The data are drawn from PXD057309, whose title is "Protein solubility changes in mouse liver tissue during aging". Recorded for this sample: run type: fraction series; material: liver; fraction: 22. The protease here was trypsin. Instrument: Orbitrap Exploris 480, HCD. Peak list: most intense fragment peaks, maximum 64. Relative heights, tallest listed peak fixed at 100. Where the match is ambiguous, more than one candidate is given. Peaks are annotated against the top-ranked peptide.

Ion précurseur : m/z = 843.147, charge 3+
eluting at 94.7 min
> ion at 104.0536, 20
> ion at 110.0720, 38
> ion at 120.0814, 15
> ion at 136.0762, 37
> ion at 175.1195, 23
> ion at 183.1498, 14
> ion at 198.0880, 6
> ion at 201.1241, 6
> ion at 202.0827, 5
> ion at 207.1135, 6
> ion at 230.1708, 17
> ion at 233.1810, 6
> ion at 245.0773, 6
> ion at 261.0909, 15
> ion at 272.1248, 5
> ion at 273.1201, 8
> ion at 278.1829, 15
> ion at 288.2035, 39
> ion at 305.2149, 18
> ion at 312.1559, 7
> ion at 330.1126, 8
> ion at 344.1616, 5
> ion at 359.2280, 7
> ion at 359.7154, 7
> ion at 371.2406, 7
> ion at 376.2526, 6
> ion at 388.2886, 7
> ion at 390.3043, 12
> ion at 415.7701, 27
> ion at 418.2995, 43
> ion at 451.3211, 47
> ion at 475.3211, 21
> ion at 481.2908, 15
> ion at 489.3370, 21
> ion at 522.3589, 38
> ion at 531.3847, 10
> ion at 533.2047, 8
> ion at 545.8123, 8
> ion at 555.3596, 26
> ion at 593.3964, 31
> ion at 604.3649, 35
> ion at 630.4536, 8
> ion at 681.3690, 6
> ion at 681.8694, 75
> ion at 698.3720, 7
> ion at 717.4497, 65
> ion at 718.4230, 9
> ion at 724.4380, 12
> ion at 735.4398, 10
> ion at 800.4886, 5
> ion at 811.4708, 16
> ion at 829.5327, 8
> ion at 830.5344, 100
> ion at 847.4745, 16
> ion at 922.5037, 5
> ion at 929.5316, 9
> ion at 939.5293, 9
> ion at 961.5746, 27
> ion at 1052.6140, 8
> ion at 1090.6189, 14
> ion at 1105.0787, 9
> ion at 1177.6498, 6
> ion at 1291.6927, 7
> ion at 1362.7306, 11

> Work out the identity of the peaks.
ion	m/z
y1	451.32
y2	522.36
y3	593.40
y4	724.44
y5	811.47
y6	939.53
y7	1052.61
b1	376.25
b2	489.34
b3	604.36
b4	717.45
b5	830.53
b6	961.57
b7	1090.62
b8	1177.65
b9	1291.69
b10	1362.73
y6-NH3	922.50
int(SN)	202.08
int(ME)	261.09
int(SNA)	273.12
immonium M	104.05
whole tag	305.21

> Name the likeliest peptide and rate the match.
[+304.2071]-ALDLLMESNAIIQSMAAK[+304.2071]
Posterior probability: 99%
Alternatives: none in contention

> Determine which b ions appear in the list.
b1, b2, b3, b4, b5, b6, b7, b8, b9 and b10.

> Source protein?
2-amino-3-ketobutyrate coenzyme A ligase, mitochondrial (Gcat, O88986), residues 306 to 323.

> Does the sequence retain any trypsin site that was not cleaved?
There are none.

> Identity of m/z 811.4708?
Ion: y5. m/z: 811.4708. Corresponds to the last 5 residues (SMAAK), charge 1+.